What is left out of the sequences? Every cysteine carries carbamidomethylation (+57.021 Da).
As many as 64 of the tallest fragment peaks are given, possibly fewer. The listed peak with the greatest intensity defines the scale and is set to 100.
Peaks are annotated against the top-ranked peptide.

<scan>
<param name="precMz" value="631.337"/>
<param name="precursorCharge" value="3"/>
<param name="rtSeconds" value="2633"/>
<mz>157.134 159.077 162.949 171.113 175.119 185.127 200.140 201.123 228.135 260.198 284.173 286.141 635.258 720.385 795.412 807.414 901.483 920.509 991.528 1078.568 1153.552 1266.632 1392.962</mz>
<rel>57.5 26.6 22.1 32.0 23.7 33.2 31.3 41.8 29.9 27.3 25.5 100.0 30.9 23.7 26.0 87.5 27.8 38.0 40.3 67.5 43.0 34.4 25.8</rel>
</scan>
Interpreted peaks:
mz,ion
286.141,b3
1153.552,y9
991.528,b9
1266.632,y10
171.113,b2
901.483,y7
260.198,y2
795.412,y13-NH3(2+)
Candidates:
* LGDINLLN[Deamidated]HFFFEALK (low, 60%)
* LGDIN[Deamidated]LLNHFFFEALK (very low, 20%)
Neutral mass: 1890.989 Da

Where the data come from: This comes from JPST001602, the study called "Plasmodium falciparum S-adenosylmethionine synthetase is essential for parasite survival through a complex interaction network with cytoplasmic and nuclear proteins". Experimental condition: organism: Plasmodium falciparum; strain: NF54; extract: streptavidin pull-down of biotinylated proteins; method: nanoLC-MS/MS Orbitrap Exploris 480 DDA positive mode. The digest was prepared with trypsin. Fragmentation used: HCD.